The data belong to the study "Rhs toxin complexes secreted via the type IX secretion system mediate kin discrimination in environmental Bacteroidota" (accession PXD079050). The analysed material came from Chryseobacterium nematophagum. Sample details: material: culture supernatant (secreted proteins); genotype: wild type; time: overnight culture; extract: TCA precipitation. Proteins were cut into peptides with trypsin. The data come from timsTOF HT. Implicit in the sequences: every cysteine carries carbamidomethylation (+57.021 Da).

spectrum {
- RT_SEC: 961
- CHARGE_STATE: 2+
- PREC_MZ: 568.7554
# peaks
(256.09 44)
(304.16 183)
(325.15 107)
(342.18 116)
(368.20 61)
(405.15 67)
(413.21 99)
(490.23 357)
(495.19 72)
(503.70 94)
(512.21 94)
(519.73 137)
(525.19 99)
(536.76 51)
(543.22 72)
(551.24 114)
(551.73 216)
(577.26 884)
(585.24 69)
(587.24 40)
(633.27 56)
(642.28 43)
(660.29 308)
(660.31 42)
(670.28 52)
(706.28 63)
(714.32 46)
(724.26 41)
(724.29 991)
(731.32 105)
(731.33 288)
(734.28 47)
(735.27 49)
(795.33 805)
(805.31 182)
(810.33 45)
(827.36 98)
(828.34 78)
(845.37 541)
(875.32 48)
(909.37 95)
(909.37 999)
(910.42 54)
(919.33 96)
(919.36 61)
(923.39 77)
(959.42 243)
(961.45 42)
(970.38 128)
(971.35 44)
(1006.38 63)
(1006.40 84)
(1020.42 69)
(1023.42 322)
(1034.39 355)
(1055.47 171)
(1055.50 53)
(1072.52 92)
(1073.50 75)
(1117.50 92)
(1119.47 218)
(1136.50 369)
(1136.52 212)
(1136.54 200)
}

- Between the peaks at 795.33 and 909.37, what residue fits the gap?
  The difference is 114.04, which corresponds to asparagine (N), residue mass 114.04.

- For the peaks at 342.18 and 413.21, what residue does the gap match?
  The gap equals 71.03 and corresponds to alanine (A), which has a residue mass of 71.04.

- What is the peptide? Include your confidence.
  LNNAM[+15.9949]SGEER, probability 0.99

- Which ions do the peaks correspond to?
  304.16 y2, 490.23 y4, 577.26 y5, 724.29 y6, 795.33 y7, 909.37 y8, 1023.42 y9, 512.21 y9^2, 342.18 b3, 413.21 b4, 660.29 y6-64, 706.28 y6-18, 731.33 y7-64, 845.37 y8-64, 959.42 y9-64, 1006.40 y9-17, 503.70 y9-17^2, 325.15 b3-17, 543.22 b5-17, 1136.50 precursor

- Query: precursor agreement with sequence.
  Calculated m/z 568.7537 implies an error of +3.0 ppm.

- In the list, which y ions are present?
  y2, y4, y5, y6, y7, y8 and y9.

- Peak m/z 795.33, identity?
  The identity of the m/z 795.33 peak is y7: the last 7 residues (AMSGEER), charge 1+.